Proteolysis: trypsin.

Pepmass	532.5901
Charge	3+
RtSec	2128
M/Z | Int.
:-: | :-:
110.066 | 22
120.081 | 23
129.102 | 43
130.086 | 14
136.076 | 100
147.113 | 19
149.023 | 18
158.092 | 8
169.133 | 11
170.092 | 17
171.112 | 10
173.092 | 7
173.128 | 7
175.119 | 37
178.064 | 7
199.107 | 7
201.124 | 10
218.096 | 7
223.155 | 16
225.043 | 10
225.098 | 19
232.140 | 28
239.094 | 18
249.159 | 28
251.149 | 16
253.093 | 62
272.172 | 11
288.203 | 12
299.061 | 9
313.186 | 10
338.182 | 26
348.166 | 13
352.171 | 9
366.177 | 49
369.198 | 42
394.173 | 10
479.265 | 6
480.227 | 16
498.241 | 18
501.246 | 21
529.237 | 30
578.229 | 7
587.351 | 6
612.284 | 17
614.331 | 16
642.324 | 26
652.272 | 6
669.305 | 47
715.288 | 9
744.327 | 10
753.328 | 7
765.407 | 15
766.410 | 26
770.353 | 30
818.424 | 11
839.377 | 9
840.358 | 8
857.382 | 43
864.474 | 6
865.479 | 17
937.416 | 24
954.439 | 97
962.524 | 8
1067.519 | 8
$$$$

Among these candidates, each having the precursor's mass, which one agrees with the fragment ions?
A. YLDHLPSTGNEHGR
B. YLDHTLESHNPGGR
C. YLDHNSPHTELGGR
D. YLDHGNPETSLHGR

(A)
Compare the matched b and y ions: 12 for A, 5 for B, 4 for C and 5 for D.

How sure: 99%
Fragment matches:
m/z 136.076: imm(Y)
m/z 158.092: y1-NH3
m/z 175.119: y1
m/z 223.155: int. HL-CO
m/z 225.098: int. DH-CO
m/z 232.140: y2
m/z 249.159: a2
m/z 251.149: int. HL
m/z 253.093: int. DH
m/z 352.171: y3-NH3
m/z 366.177: int. LDH
m/z 369.198: y3
m/z 480.227: y4-H2O
m/z 498.241: y4
m/z 501.246: a4
m/z 529.237: b4
m/z 612.284: y5
m/z 614.331: a5
m/z 642.324: b5
m/z 652.272: y6-NH3
m/z 669.305: y6
m/z 753.328: y7-NH3
m/z 770.353: y7
m/z 839.377: y8-H2O
m/z 840.358: y8-NH3
m/z 857.382: y8
m/z 937.416: y9-NH3
m/z 954.439: y9
m/z 1067.519: y10